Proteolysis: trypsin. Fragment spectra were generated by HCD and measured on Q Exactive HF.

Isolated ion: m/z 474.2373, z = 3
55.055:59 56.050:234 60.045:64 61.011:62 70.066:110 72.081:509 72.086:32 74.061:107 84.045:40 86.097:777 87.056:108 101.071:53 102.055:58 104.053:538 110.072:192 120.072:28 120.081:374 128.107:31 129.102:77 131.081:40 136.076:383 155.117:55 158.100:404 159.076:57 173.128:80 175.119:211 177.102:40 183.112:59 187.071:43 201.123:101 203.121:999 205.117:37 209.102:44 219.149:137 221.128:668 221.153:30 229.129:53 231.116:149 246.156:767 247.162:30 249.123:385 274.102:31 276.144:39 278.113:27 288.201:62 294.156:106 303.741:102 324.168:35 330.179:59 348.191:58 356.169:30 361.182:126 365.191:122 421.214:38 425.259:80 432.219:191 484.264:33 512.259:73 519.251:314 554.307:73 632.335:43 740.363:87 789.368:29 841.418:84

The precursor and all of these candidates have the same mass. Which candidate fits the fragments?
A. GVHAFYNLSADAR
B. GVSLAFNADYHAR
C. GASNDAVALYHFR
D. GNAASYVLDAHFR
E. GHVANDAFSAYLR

A
The number of matched b and y ions is 10 for A, 2 for B, 1 for C, 1 for D and 4 for E.

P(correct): 99%
Annotation: {"imm. L/I": 86.097, "y2": 246.156, "imm. V": 72.081, "imm. Y": 136.076, "imm. F": 120.081, "y5": 519.251, "y1": 175.119, "imm. H": 110.072, "y4": 432.219, "y3": 361.182, "b4": 365.191, "imm. N": 87.056, "b3": 294.156, "int(LS)": 201.123, "int(LS-CO)": 173.128, "a2": 129.102, "b5": 512.259, "imm. S": 60.045, "int(LS-H2O)": 183.112, "int(SA)": 159.076, "y2-NH3": 229.129, "int(HA)": 209.102, "int(AD)": 187.071, "y6": 632.335, "int(SA-CO)": 131.081, "b3-H2O": 276.144, "a5": 484.264, "int(SAD)": 274.102, "int(HAF)": 356.169, "b7": 789.368, "int(YN)": 278.113}